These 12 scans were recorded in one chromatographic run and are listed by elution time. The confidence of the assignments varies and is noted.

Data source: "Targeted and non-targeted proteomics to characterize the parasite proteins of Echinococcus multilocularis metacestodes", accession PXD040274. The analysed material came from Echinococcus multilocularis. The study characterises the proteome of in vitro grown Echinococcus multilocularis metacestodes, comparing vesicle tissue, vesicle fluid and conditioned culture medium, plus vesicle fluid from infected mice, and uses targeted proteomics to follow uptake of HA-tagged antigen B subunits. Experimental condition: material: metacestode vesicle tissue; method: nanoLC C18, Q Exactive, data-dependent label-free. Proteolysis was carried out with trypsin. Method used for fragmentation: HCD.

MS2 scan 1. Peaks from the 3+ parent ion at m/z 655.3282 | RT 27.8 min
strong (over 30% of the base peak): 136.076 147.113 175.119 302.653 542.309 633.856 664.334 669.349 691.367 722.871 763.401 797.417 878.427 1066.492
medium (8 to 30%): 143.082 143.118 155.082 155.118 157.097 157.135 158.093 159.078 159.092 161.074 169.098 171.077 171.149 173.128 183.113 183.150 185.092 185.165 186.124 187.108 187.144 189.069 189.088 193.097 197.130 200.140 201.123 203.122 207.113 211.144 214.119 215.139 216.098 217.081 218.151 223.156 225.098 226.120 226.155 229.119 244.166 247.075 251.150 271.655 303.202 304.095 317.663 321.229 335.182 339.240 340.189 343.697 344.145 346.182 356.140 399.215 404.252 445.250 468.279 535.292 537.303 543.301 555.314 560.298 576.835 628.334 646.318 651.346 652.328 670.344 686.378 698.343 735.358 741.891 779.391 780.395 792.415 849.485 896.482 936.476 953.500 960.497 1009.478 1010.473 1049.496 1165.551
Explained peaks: 797.417 b7; 1066.492 y10; 878.427 y8; 147.113 y1; 664.334 y6; 669.349 b6; 763.401 y7; 404.252 y4; 535.292 y5; 303.202 y3; 953.500 b9; 468.279 b4; 646.318 y6-H2O; 226.155 b2; 896.482 b8; 780.395 b7-NH3; 304.095 int(GMD); 335.182 b6^2; 339.240 b3; 537.303 b5-H2O; 340.189 int(PLE); 652.328 b6-NH3; 1010.473 y9 M+1; 399.215 b7^2; 555.314 b5; 1009.478 y9; 344.145 int(DVE); 321.229 b3-H2O; 1165.551 y11; 651.346 b6-H2O; 936.476 b9-NH3
Candidate: KPLESNQVGMDVEMTGVK as its M+2 isotope (high, 99%)
Formula: C82H140N22O29S2
Bonds covered: 15 of 17

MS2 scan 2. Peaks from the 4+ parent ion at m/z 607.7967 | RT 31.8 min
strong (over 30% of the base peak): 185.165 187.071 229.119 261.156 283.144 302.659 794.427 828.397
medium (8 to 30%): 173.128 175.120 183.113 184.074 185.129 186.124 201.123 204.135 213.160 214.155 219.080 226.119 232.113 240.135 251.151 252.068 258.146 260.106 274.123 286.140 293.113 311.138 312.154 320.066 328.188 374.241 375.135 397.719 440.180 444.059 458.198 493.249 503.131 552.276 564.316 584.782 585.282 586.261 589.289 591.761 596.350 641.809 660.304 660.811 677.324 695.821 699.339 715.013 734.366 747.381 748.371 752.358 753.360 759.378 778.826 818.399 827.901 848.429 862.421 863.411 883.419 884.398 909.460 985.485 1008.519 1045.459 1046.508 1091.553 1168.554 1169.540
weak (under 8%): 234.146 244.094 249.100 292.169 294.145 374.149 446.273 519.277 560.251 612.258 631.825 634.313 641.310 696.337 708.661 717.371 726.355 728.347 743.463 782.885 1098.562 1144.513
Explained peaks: 187.071 b2; 261.156 y3; 828.397 y15^2 M+1; 827.901 y15^2; 985.485 y9; 848.429 y8; 204.135 y2; 286.140 b3; 374.241 y4; 759.378 y14^2; 328.188 int(VLD); 258.146 a3; 375.135 int(DMQ); 493.249 y9^2; 883.419 y16-NH3^2; 552.276 y15^3; 747.381 y7; 186.124 y2-H2O; 591.761 b11^2; 374.149 int(C(+57.02)NV); 1098.562 y10
Candidate: GEVLDMQHGSQFLHTC(+57.02)NVIGGK as its M+1 isotope (high, 99%)
Formula: C103H163N31O33S2
Bonds covered: 12 of 21

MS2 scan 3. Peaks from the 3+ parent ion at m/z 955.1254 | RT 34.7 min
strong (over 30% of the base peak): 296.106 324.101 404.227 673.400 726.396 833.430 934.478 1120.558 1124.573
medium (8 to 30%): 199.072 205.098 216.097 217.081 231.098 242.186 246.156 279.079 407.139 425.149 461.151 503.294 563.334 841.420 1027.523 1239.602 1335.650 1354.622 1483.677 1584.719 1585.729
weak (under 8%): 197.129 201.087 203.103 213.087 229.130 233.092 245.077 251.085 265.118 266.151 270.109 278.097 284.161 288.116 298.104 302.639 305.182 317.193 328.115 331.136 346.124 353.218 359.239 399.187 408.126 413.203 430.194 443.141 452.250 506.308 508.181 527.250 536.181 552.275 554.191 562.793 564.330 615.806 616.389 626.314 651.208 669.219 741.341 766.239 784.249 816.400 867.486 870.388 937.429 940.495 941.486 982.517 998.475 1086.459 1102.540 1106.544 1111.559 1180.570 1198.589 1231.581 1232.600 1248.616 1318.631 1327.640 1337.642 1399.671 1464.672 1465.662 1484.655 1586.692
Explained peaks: 934.478 y9; 1120.558 y10; 833.430 y8; 404.227 y4; 673.400 y7; 503.294 y5; 246.156 y2; 1335.650 y12; 461.151 int(DESE); 242.186 b2; 1248.616 y11; 317.193 y3; 626.314 int(PVSENV); 1111.559 b10; 527.250 int(PVSEN); 982.517 b9; 346.124 int(ESE); 1327.640 b12; 816.400 y8-NH3; 1231.581 y11-NH3; 1102.540 y10-H2O; 867.486 b8; 615.806 y11-H2O^2; 284.161 int(PVS); 413.203 int(PVSE); 328.115 int(ESE-H2O); 229.130 y2-NH3; 430.194 int(VSEN); 552.275 y10-NH3^2; 266.151 int(PVS-H2O); 1198.589 b11; 1318.631 y12-NH3
Candidate: LKPVSENVDESEAESQWTC(+57.02)GLVSAAR as its M+1 isotope (high, 99%)
Formula: C120H192N34O45S
Bonds covered: 16 of 25

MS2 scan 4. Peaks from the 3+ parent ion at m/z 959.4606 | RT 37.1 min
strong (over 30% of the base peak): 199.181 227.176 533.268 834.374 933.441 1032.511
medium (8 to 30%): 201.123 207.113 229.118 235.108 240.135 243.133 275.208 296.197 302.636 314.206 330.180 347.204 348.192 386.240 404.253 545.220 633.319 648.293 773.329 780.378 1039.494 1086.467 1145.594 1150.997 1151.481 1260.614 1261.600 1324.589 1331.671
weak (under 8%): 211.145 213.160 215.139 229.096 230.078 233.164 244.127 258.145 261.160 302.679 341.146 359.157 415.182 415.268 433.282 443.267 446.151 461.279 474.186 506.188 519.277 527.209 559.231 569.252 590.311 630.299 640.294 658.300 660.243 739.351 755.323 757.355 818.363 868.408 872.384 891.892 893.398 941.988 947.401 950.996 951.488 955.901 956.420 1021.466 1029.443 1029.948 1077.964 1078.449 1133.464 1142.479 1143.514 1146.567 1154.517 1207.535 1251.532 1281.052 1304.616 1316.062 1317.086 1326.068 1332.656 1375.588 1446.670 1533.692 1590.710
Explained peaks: 199.181 a2; 227.176 b2; 1324.589 y21^2; 296.197 b3-H2O; 348.192 int(ISF); 275.208 y2; 314.206 b3; 404.253 y3; 1039.494 y8; 1150.997 y18^2; 1086.467 y17^2; 386.240 y3-H2O; 633.319 y5; 330.180 int(ISF-H2O); 780.378 y6; 1142.479 y18-NH3^2; 1029.948 y16^2 M+1; 1207.535 y19^2; 1316.062 y21-NH3^2; 1154.517 y9; 519.277 y4; 443.267 b4-H2O; 1029.443 y16^2; 891.892 y14^2; 461.279 b4; 1304.616 b11-NH3; 1077.964 y17-NH3^2; 569.252 y9-NH3^2; 1281.052 y20^2; 433.282 a4; 1021.466 y8-H2O; 947.401 y15-NH3^2; 955.901 y15^2; 1251.532 y10-H2O; 506.188 int(FNDE)
Candidate: LISFLENFQNDRQDDMQFNDEKK as its M+2 isotope (fairly high, 90%)
Formula: C124H188N34O43S
Bonds covered: 15 of 22

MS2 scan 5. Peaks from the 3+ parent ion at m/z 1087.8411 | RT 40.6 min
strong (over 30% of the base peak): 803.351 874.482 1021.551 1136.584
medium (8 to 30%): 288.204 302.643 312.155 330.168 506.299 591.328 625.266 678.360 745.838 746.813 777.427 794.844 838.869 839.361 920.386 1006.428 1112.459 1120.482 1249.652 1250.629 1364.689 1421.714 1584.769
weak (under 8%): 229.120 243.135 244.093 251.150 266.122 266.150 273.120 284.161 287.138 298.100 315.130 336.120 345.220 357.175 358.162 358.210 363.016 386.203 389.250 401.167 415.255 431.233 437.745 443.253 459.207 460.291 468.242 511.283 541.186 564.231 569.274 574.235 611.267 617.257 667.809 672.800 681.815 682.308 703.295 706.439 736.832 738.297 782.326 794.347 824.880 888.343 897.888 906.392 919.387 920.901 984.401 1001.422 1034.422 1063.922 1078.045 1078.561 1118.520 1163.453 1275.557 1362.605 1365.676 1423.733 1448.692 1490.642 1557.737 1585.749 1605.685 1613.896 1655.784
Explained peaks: 874.482 y8; 1021.551 y9; 1136.584 y10; 803.351 b13^2; 1421.714 y13; 312.155 b3-H2O; 678.360 y6; 330.168 b3; 838.869 b14^2; 1249.652 y11; 1006.428 b17^2; 625.266 b10^2; 1584.769 y14; 1364.689 y12; 777.427 y7; 1112.459 b9; 920.386 b15^2; 288.204 y2; 745.838 b12^2; 1120.482 b19^2; 794.844 b13-NH3^2; 591.328 y5; 794.347 b13-H2O^2; 1362.605 b11; 437.745 y8^2; 284.161 int(PVS); 243.135 int(EL); 244.093 int(QD); 336.120 int(YGD); 1605.685 b13; 315.130 int(QDA); 681.815 b11^2; 460.291 y4; 1655.784 y15; 984.401 b8; 357.175 int(LQD); 1490.642 b12; 443.253 b4; 229.120 int(DL); 389.250 y3; 251.150 int(HL); 459.207 int(SELE); 511.283 y9^2; 401.167 int(GDLD); 736.832 b12-H2O^2; 358.162 int(LED); 415.255 a4; 672.800 b11-H2O^2; 266.150 int(PVS-H2O); 541.186 int(DC(+57.02)HQ)
Candidate: LSELEDC(+57.02)HQHLQDAYGDLDFPVSMATLR as its M+1 isotope (high, 99%)
Formula: C140H214N38O48S2
Bonds covered: 21 of 27

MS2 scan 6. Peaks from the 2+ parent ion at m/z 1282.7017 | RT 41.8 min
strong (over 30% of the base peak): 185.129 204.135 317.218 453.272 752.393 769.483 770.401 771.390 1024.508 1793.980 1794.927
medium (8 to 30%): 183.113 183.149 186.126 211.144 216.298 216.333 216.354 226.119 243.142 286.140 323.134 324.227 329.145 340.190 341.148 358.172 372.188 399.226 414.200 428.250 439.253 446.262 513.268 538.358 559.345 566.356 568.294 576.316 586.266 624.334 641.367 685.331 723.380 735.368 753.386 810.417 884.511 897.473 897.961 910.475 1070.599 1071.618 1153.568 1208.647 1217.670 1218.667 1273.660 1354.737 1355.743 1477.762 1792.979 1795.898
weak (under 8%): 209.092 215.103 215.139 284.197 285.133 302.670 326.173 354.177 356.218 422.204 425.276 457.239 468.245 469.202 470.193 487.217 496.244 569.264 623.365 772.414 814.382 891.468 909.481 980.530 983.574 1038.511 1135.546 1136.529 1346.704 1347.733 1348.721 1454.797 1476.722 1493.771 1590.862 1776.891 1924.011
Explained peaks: 769.483 y7; 453.272 int(PLLE); 1793.980 y16 M+1; 770.401 b7; 204.135 y2; 185.129 b2; 317.218 y3; 752.393 b7-H2O; 753.386 b7-NH3; 446.262 y4; 641.367 b6; 559.345 y5; 566.356 int(PLLEI); 428.250 y4-H2O; 324.227 int(PLL); 1355.743 y12 M+1; 513.268 b5; 723.380 int(PIEVHF); 576.316 int(PIEVH); 624.334 b6-NH3; 1354.737 y12; 399.226 b4; 372.188 int(NKE); 1218.667 y11 M+1; 439.253 int(PIEV); 1208.647 b11; 1792.979 y16; 884.511 y8; 286.140 int(AVD); 186.126 y2-H2O; 1217.670 y11; 1070.599 y10; 358.172 int(DNK); 329.145 int(VDN); 897.473 b16^2; 487.217 int(DNKE); 284.197 b3; 354.177 int(NKE-H2O); 326.173 int(DPL); 1776.891 b16-NH3; 457.239 int(VDNK); 356.218 int(LLE); 496.244 b5-NH3; 980.530 b9; 983.574 y9
Candidate: LAVDNKEPIEVHFSVDPLLEIGK as its M+2 isotope (high, 99%)
Formula: C117H188N28O36
Bonds covered: 17 of 22

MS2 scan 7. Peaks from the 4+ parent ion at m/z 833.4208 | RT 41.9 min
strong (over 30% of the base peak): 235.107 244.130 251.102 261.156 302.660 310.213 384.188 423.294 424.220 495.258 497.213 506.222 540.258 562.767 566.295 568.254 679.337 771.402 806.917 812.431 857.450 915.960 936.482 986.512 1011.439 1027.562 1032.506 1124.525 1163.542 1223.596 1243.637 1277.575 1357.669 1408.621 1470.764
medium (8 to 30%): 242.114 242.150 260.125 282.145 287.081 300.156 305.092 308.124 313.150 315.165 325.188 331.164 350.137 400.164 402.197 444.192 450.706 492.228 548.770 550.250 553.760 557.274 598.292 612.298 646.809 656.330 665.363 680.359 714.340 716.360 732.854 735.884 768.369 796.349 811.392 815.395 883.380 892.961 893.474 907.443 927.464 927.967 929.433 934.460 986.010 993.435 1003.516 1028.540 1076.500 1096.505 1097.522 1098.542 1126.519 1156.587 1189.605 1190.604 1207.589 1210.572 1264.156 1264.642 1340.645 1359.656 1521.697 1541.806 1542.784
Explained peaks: 568.254 int(PTTMH); 936.482 y18^2; 261.156 y2; 566.295 y5; 235.107 b2; 495.258 y4; 1357.669 y12; 424.220 y3; 244.130 y2-NH3; 812.431 y7; 857.450 y16^2; 1470.764 y13; 1027.562 y9; 1243.637 y11; 771.402 y14^2; 806.917 y15^2; 986.512 y19^2 M+1; 679.337 y12^2; 1340.645 y12-NH3; 735.884 y13^2; 892.961 y17^2; 1264.156 y24^2; 1541.806 y14; 665.363 y6; 1156.587 y10; 986.010 y19^2; 282.145 int(PTT-H2O); 242.114 int(SAT-H2O); 444.192 int(PMSQ); 927.967 y18-NH3^2; 557.274 int(PMSQL); 300.156 int(PTT); 927.464 y18-H2O^2; 242.150 int(VAA); 260.125 int(SAT); 315.165 int(LNS); 331.164 int(SATA)
Candidate: SFPTTMHPMSQLVSATAALNSESKFVAAYNK as its M+2 isotope (fairly high, 90%)
Formula: C147H230N38O46S2
Bonds covered: 19 of 30

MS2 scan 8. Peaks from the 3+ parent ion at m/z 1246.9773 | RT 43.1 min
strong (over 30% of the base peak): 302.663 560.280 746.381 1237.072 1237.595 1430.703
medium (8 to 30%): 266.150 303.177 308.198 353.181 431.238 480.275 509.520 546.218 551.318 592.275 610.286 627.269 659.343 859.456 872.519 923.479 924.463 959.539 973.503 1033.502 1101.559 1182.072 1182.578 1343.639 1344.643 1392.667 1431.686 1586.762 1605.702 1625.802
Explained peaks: 560.280 y4; 746.381 y6; 1430.703 y12; 1101.559 y9; 859.456 y7; 659.343 y5; 431.238 y3; 551.318 int(PPITAA); 1586.762 y14; 973.503 y8; 308.198 int(PPI); 303.177 y2
Candidate: TSPSVSSPPITAAVTGDLVQLQGVSNQQNLSVEQQR as its M+3 isotope (low, 50%); alternatively TSPSVSSPPITAAVTGDLVQLQGVSN(+0.98)QQNLSVEQQR as its M+2 isotope (very low, 20%); alternatively TSPSVSSPPITAAVTGDLVQLQGVSNQ(+0.98)QNLSVEQQR as its M+2 isotope (very low, 10%); alternatively other (very low, 20%)
Either deamidation, or the instrument picked a heavier isotope.

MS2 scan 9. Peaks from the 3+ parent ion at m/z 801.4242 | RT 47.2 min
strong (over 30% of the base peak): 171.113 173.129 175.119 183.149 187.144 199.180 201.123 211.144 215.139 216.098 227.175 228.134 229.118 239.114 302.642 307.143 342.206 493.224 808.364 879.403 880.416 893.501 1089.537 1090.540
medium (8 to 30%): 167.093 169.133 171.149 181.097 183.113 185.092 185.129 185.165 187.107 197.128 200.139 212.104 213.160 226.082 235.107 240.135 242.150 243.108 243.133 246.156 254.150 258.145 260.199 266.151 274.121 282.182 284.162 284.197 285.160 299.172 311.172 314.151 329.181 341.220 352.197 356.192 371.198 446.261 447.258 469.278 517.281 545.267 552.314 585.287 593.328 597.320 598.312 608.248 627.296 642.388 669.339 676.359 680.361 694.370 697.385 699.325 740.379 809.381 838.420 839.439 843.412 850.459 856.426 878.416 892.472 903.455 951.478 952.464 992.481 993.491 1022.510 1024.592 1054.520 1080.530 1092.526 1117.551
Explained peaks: 1090.540 y9 M+1; 229.118 b2; 201.123 a2; 1089.537 y9; 879.403 y7; 808.364 y6; 342.206 b3; 493.224 y3; 893.501 b8-H2O; 307.143 y2; 608.248 y4; 311.172 int(NIT-H2O); 282.182 int(PIA); 597.320 int(PIASLD); 993.491 y8 M+1; 329.181 int(NIT); 992.481 y8; 697.385 b6; 680.361 b6-NH3; 545.267 y9^2; 356.192 int(LQN); 469.278 int(LLQN); 1024.592 b9
Candidate: VELLQNITLASQ(+0.98)PIASLDWC(+57.02)K as its M+2 isotope (medium, 65%); alternatively VELLQNITLASQPIASLDWC(+57.02)K as its M+3 isotope (very low, 25%)
Either deamidation, or the instrument picked a heavier isotope.

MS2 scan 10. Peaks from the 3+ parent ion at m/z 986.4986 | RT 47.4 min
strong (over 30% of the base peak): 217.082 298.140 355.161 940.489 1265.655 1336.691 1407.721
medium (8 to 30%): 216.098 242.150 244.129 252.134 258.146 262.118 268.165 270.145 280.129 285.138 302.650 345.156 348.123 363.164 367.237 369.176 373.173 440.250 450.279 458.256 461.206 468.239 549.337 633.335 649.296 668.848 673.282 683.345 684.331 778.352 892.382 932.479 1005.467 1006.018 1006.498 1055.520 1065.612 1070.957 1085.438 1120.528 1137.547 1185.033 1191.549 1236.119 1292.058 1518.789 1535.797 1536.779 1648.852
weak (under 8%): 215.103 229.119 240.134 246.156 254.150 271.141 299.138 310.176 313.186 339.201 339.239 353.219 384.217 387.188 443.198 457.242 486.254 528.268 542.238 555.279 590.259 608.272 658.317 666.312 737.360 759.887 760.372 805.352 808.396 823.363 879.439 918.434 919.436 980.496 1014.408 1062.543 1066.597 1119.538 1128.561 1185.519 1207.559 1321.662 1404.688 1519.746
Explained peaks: 1265.655 y10; 940.489 y7; 298.140 b3-H2O; 217.082 b2; 355.161 b4-H2O; 1336.691 y11; 1407.721 y12; 373.173 b4; 1535.797 y13; 633.335 y10^2; 348.123 int(SEM); 468.239 b5-H2O; 1055.520 y8; 1006.018 y17^2; 1236.119 y21^2; 461.206 int(ISEM); 363.164 int(FNT); 683.345 y5; 216.098 int(NT); 242.150 int(IQ); 1518.789 y13-NH3; 285.138 y4-NH3^2; 244.129 int(SVG); 258.146 int(GIS); 668.848 y11^2; 262.118 int(FN); 684.331 b7-H2O; 1648.852 y14; 345.156 int(FNT-H2O); 932.479 y16^2; 1128.561 b21-H2O^2; 486.254 b5; 457.242 y3; 1062.543 y18^2; 271.141 int(QAA); 1207.559 b11; 353.219 int(AAPI); 310.176 y2; 980.496 prec-NH3^3; 528.268 y8^2; 313.186 int(IQA); 555.279 b6-H2O; 387.188 int(GISE); 759.887 y13-NH3^2; 240.134 int(AAP); 229.119 int(ID); 1404.688 b13-NH3; 666.312 y5-NH3
Candidate: ESVGISEMLFNTIQAAPIDTRPEFYK as its M+1 isotope (high, 99%)
Formula: C133H206N32O42S
Bonds covered: 17 of 25

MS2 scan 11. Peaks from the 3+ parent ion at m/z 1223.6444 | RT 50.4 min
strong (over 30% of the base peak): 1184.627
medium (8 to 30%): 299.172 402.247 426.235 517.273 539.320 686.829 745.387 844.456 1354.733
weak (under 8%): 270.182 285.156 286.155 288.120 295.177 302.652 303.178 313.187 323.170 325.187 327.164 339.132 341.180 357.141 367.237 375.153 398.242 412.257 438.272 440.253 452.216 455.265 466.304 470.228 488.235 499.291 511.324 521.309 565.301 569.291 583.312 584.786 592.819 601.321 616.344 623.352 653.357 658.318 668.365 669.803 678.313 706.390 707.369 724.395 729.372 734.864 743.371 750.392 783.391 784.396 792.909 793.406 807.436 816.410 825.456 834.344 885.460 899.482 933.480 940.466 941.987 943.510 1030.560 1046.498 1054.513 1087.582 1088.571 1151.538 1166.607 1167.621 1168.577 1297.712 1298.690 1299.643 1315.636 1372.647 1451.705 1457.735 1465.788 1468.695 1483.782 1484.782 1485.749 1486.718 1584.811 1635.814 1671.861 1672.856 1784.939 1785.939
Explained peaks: 1184.627 y12; 1354.733 y14; 402.247 y4; 517.273 y5; 426.235 b4; 844.456 y8; 745.387 y7; 539.320 b5; 299.172 a3; 616.344 y6; 303.178 y3; 943.510 y9; 285.156 int(VGQ); 592.819 y12^2; 724.395 b7; 1087.582 y11; 1672.856 y17 M+1; 1584.811 b15; 1168.577 b11; 1297.712 y13; 325.187 int(PQV); 1372.647 b13; 1671.861 y17; 398.242 a4; 793.406 y16^2 M+1; 1484.782 y15 M+1; 1485.749 b14; 1483.782 y15; 792.909 y16^2; 438.272 int(PQVI); 412.257 int(GQLL); 1298.690 y26-NH3^2; 653.357 b6; 511.324 a5; 1030.560 y10; 569.291 int(PGSVVE); 341.180 int(PGSV); 327.164 b3; 1468.695 b14-NH3; 940.466 b9; 825.456 b8; 1167.621 y12-NH3; 707.369 b7-NH3; 1315.636 b12; 1166.607 y12-H2O; 288.120 int(ATD); 521.309 b5-H2O; 440.253 int(PGSVV); 1054.513 b10; 784.396 y16-NH3^2; 1785.939 y18 M+1; 706.390 b7-H2O; 807.436 b8-H2O; 623.352 int(PQVINA); 1151.538 b11-NH3; 375.153 int(STEG); 1784.939 y18; 1457.735 a14; 286.155 y3-NH3; 270.182 int(GLV); 455.265 int(QVIN); 1465.788 y15-H2O
Candidate: TPQVINATDNNFGLVGQLLSTEGLPGSVVEVDVAGR as its M+2 isotope (high, 99%)
Formula: C159H260N44O55
Bonds covered: 29 of 35

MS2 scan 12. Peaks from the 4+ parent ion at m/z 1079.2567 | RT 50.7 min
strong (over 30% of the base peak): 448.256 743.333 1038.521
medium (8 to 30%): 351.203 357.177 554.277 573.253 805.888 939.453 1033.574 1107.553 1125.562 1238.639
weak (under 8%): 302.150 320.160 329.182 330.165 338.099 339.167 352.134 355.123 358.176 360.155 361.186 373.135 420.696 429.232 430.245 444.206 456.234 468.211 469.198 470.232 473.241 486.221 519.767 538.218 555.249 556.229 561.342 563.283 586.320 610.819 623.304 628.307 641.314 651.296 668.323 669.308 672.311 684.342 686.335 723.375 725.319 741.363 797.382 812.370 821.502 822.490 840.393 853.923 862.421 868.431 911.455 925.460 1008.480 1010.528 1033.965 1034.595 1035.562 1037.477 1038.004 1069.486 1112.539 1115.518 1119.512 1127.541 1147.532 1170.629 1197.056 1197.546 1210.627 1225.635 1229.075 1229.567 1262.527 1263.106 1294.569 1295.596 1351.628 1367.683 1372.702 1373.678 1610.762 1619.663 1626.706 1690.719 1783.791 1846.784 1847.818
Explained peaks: 448.256 y4; 743.333 b7; 1038.521 b10; 939.453 b9; 805.888 b15^2; 1033.574 y9; 554.277 b11-H2O^2; 351.203 y3; 1125.562 b11; 357.177 int(LEN); 1107.553 b11-H2O; 1238.639 b12; 561.342 y5; 1229.567 y22^2 M+1; 1367.683 b13; 430.245 y4-H2O; 1010.528 a10; 1069.486 y19^2; 911.455 a9; 320.160 int(YGV); 1147.532 y21^2; 628.307 b6; 302.150 int(PFG); 470.232 b9^2; 797.382 b15-NH3^2; 373.135 int(ENE); 840.393 b8; 1170.629 y10; 420.696 b8^2; 725.319 b7-H2O; 563.283 b11^2; 330.165 int(SLE); 1372.702 y12; 486.221 int(LENE); 473.241 int(PDFL); 355.123 int(ENE-H2O); 1229.075 y22^2; 821.502 y7; 519.767 b10^2; 444.206 int(SLEN); 1038.004 b19^2; 352.134 int(MYG); 1610.762 b15; 1033.965 y18^2; 741.363 b14^2; 853.923 b16-NH3^2; 610.819 b12-H2O^2; 1295.596 b24-H2O^2; 862.421 b16^2; 1294.569 y23^2; 684.342 b13^2; 586.320 int(PDFLI); 360.155 int(PDF); 339.167 int(LEN-H2O); 429.232 int(VSLE); 1197.056 y22-CH4SO^2
Candidate: AGIRDDDPVVSLENELMYGVAM(+15.99)DTSDEAMHPDFLIPFGK as its M+3 isotope (medium, 80%); alternatively AGIRDDDPVVSLENELMYGVAMDTSDEAM(+15.99)HPDFLIPFGK as its M+3 isotope (very low, 15%)
Too few site-determining ions to place the modification firmly.